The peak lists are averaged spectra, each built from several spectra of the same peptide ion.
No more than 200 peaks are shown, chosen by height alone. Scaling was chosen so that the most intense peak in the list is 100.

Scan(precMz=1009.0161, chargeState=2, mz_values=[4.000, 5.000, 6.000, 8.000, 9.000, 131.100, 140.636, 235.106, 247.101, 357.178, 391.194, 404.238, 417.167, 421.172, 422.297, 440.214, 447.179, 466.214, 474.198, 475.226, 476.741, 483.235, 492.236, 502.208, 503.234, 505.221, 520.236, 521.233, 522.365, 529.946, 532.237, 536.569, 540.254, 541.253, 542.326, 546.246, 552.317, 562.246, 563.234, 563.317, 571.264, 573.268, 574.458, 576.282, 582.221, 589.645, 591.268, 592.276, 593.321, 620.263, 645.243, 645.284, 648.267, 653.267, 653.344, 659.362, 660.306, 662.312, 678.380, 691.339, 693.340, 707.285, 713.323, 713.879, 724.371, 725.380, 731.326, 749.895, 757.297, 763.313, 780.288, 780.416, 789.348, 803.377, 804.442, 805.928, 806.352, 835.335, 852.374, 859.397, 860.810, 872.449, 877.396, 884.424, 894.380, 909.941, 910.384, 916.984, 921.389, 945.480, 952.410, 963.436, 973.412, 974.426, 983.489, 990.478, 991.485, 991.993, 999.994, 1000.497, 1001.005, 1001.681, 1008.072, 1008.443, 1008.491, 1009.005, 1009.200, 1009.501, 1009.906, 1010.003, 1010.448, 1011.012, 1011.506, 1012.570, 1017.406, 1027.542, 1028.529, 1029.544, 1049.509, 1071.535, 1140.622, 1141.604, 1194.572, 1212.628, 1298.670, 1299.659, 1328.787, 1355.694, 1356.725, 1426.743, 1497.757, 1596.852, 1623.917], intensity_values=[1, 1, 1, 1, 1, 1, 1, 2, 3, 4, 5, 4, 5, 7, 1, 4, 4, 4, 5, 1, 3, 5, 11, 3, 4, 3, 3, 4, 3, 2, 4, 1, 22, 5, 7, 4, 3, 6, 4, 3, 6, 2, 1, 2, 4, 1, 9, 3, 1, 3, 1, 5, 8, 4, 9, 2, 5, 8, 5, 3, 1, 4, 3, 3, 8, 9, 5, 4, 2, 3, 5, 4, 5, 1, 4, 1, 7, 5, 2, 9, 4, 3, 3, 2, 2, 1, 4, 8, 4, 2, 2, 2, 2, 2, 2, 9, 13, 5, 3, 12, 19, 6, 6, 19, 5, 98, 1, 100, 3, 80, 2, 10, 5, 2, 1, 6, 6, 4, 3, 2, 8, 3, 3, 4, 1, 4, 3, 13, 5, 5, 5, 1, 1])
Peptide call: EGYAVAAGSALGFVALGHGNR
Estimated confidence: 0.98
Modified residues: none | Elemental formula: C89H137N27O27 | Share of listed intensity explained: 61% | Cleavages seen: 13 of 20 | Residues whose order the peaks leave open: E1-A4, G12-F13, H18-R21
Ion assignments:
1009.501 prec^2 13C
1009.005 prec^2
1010.003 prec^2 13C2
540.254 y5
1001.005 prec-NH3^2 13C
1355.694 y14
1000.497 prec-NH3^2
492.236 a5
990.478 b11
591.268 b6
859.397 b10-H2O
653.344 y6
1140.622 y11
724.371 y7
662.312 b7
806.352 b9
421.172 b4
1028.529 y10 13C
1027.542 y10
1497.757 y16
1426.743 y15
483.235 y4
391.194 int GYAV
541.253 y5 13C
678.380 y14^2
1029.544 y10 13C2
466.214 y4-NH3
877.396 b10
999.994 prec-H2O^2
713.879 y15^2
592.276 b6 13C
502.208 b5-H2O
1194.572 b13
520.236 b5
573.268 b6-H2O
1596.852 y17
1298.670 y13

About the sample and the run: Biological source: Zea mays. Acquired with CID fragmentation.